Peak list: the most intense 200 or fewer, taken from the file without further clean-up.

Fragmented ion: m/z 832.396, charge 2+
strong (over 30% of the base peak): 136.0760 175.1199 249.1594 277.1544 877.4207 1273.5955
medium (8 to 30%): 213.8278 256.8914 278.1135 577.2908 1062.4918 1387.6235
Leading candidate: IYNPNGQHYTSVDR
Est. probability: 90%
Modified residues: none
Molecular formula: C72H106N22O24
Monoisotopic mass: 1662.7750 Da
Cleavages seen: 6 of 13
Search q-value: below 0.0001
Fragment annotation: [(1273.5955, "y11"), (249.1594, "a2"), (136.0760, "imm(Y)"), (175.1199, "y1"), (877.4207, "y7"), (277.1544, "b2"), (278.1135, "internal YN"), (1387.6235, "y12"), (1062.4918, "y9"), (577.2908, "y5")]

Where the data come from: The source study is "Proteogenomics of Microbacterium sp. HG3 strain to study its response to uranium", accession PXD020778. Organism: Microbacterium sp. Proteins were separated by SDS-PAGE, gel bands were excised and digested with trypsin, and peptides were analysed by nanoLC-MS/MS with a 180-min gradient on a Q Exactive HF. Sample details: strain: HG3. Protease: trypsin. These spectra were measured on Q Exactive HF.